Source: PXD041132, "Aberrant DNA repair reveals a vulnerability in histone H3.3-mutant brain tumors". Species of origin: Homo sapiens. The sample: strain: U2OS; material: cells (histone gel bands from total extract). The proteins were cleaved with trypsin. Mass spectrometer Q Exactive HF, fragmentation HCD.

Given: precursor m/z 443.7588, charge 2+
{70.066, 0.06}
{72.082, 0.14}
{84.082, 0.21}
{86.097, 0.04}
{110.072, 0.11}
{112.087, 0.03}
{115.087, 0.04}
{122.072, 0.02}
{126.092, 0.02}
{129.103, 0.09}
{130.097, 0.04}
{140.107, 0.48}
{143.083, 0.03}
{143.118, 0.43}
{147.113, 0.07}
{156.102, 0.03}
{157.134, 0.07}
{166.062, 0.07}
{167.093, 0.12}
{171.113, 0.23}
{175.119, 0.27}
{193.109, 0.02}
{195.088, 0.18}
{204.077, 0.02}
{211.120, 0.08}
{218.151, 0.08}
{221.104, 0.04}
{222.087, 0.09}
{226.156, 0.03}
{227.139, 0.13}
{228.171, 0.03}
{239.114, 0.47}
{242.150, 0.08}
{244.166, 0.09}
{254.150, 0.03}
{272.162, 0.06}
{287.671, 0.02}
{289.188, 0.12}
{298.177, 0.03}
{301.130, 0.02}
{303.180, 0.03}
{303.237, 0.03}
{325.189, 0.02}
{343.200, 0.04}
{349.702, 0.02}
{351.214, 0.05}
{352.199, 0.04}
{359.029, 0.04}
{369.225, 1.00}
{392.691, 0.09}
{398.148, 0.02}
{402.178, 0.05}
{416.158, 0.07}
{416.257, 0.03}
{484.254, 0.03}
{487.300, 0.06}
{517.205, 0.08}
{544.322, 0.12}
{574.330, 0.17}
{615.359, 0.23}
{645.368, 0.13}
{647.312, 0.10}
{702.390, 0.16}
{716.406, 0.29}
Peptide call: LGAASK(+56.03)QR
Certainty: 90%
Alternative assignments: -
PTMs: propionylation on K6
Precursor mass error: -0.2 ppm
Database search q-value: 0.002
Measured neutral mass: 885.503 Da
Annotation: 143.118 -> a2, 716.406 -> y6, 175.119 -> y1, 171.113 -> b2, 574.330 -> y4, 645.368 -> y5, 242.150 -> b3, 487.300 -> y3, 86.097 -> immonium L/I, 343.200 -> internal ASK(+56.03), 112.087 -> immonium R-NH3, 303.180 -> y2, 325.189 -> internal ASK(+56.03)-H2O, 349.702 -> y6-H2O^2, 287.671 -> y4^2